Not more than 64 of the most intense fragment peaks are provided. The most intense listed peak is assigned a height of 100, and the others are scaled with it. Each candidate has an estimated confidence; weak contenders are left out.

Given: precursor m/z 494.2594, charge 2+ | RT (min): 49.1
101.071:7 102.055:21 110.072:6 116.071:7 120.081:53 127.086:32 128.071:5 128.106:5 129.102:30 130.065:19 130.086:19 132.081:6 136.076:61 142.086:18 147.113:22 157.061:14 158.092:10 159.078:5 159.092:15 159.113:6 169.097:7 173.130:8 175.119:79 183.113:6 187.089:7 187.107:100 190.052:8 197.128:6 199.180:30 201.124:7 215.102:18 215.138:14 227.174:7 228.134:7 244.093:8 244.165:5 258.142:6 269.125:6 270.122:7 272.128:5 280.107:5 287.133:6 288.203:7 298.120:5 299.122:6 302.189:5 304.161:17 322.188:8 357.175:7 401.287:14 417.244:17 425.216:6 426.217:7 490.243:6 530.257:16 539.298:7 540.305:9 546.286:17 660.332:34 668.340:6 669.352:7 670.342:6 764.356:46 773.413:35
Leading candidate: DVLNELER (0.99)
Formula: C41H70N12O16
Monoisotopic mass: 986.5033 Da
Error: +1.0 ppm
Share of listed intensity explained: 36%
Backbone bonds with an ion: 6 of 7
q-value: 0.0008
Species: Phaeodactylum tricornutum
Measured neutral mass: 986.504 Da
Order taken from the database: D1-V2
Interpreted peaks: E immonium (102.055), y1-17 (158.092), y1 (175.119), a2 (187.107), b2 (215.102), y2-17 (287.133), y2 (304.161), int(LNE) (357.175), y3 (417.244), y4 (546.286), y5 (660.332), y6 (773.413)

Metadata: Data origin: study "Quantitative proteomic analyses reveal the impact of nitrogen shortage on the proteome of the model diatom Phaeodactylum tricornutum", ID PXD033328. Organism: Phaeodactylum tricornutum. Recorded for this sample: strain: Pt1 CCMP2561; material: cells; time: 7 days. Proteins were digested with trypsin. Instrument and fragmentation method: Q Exactive HF, HCD.